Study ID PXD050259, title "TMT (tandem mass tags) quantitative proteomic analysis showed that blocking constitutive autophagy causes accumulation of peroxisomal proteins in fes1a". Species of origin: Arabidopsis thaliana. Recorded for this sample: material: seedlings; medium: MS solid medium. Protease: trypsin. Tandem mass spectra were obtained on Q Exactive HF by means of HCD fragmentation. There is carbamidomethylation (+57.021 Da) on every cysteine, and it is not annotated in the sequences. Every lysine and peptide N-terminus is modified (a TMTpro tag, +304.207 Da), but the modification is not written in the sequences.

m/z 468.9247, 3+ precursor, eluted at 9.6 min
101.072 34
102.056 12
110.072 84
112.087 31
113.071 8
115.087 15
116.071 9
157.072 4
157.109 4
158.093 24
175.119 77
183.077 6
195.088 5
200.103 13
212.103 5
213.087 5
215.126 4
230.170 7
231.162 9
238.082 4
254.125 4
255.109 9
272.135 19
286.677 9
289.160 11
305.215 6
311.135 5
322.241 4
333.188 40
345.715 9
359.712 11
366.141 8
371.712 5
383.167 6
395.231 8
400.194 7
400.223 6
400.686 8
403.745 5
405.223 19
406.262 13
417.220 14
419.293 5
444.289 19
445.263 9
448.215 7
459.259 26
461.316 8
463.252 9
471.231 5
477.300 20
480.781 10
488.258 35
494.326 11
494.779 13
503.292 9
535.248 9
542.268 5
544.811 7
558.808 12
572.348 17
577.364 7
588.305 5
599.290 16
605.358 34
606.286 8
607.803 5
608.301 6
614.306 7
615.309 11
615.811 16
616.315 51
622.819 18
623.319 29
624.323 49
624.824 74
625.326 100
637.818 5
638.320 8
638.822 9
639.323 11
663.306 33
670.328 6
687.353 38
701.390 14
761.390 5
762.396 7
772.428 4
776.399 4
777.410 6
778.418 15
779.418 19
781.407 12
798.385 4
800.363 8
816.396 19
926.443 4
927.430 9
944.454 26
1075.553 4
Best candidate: RQEAQAQNR
Confidence: 99%
Elemental formula: C50[13C]7H98N20[15N]2O19
Calculated mass: 1403.7554 Da
Precursor mass error: -2.2 ppm
Share of listed intensity explained: 39%
Bond coverage: 8 of 8
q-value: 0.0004
Observed mass: 1403.752 Da
Peak annotations:
imm Q 101.072
imm E 102.056
imm R-17 112.087
y1-18 157.109
y1-17 158.093
y1 175.119
b1^2+ 231.162
y2-17 272.135
b2-17^2+ 286.677
y2 289.160
intact tag 305.215
b3^2+ 359.712
b4^2+ 395.231
y3-17 400.194
y3 417.220
b5^2+ 459.259
b1 461.316
prec-17^3+ 463.252
y4-17 471.231
y4 488.258
b6^2+ 494.779
b7^2+ 558.808
b2-17 572.348
y5-17 599.290
y5 616.315
y6-17 670.328
y6 687.353
b3-17 701.390
b4-17 772.428
y7-18 798.385
y7 816.396
y8-18 926.443
y8-17 927.430
y8 944.454